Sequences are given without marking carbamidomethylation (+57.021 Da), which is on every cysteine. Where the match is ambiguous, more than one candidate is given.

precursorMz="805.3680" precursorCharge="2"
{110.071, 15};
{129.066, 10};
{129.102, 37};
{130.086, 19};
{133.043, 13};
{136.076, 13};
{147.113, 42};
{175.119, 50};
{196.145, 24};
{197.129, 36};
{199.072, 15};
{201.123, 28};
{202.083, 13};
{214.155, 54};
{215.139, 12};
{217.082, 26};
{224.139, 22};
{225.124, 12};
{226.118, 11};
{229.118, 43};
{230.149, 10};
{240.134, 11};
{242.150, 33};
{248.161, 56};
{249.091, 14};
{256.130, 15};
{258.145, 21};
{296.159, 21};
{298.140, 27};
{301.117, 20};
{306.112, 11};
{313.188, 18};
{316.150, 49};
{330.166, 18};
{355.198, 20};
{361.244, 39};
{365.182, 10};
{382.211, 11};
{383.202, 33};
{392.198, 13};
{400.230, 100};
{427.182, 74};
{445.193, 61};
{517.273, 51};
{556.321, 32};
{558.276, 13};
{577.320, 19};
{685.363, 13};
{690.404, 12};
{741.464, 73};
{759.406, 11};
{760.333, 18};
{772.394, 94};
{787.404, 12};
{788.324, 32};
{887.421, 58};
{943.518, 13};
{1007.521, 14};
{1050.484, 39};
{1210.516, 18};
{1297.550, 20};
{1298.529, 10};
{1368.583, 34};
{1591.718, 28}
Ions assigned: 175.119 = y1, 400.230 = y3, 556.321 = y5, 685.363 = y6, 772.394 = y7, 887.421 = y8, 1050.484 = y9, 1297.550 = y11, 1368.583 = y12, 242.150 = b2, 313.188 = b3, 383.202 = y3-NH3, 224.139 = b2-H2O, 225.124 = b2-NH3, 296.159 = b3-NH3, 382.211 = b4-H2O, 214.155 = a2, 133.043 = imm C(cam), 136.076 = imm Y
Peptide: QLASCYN(deam)SEGVPQR
Posterior probability: 0.99
Modifications: deamidation on N7; Precursor error: +0.8 ppm; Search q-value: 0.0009; Protein: Laminin subunit gamma-1 (LOC118261874, A0A9R0CTG2); Protein positions: 33-46; Precursor neutral mass: 1608.721 Da

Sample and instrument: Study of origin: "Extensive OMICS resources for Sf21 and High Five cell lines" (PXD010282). The study's record names Spodoptera frugiperda and Trichoplusia ni. Experimental condition: strain: Sf21; material: cells; extract: tryptic peptides, high pH reversed-phase prefractionated; method: MaxQuant Andromeda peak list, HCD FTMS. Digestion: trypsin. Processing: isotope clusters collapsed and converted to charge 1; other peaks left as measured.